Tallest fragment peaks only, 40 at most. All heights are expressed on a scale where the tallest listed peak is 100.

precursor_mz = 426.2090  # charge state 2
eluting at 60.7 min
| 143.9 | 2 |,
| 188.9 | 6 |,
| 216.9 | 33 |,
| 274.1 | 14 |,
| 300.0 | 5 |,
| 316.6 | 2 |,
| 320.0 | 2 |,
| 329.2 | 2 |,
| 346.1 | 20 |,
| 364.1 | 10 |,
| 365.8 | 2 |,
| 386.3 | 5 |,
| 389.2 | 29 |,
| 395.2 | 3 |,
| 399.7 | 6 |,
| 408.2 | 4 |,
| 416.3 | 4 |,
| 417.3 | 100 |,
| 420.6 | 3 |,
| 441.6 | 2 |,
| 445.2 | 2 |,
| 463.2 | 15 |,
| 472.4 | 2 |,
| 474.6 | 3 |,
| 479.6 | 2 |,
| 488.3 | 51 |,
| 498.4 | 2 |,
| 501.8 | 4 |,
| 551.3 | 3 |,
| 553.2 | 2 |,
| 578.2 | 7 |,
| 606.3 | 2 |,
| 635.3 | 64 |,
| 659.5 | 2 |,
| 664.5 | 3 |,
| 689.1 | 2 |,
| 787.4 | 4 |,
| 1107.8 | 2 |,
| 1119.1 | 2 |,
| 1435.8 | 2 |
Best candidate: DTFVDVR
Confidence in the match: 0.95
Chemical formula: C37H58N10O13
Theoretical neutral mass: 850.4185 Da
Backbone bonds with an ion: 4 of 6
Source protein: Cadherin domain-containing protein, DUF4347 (dnm_038860, A0A975BLU0)
Residues: 5994-6000
Observed mass: 850.403 Da
Marked peaks: 274.1 -> y(2)+, 389.2 -> y(3)+, 488.3 -> y(4)+, 635.3 -> y(5)+, 216.9 -> b(2)+, 364.1 -> b(3)+, 463.2 -> b(4)+, 578.2 -> b(5)+, 346.1 -> b(3)-H2O+, 445.2 -> b(4)-H2O+, 417.3 -> parent-H2O++

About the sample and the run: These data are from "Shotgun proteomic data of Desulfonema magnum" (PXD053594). Sampled organism(s): Desulfonema magnum str. Montpellier. Cleavage enzyme: trypsin. Source instrument: Bruker Daltonics amaZon series. Expect fragment mass errors of up to 0.5 m/z.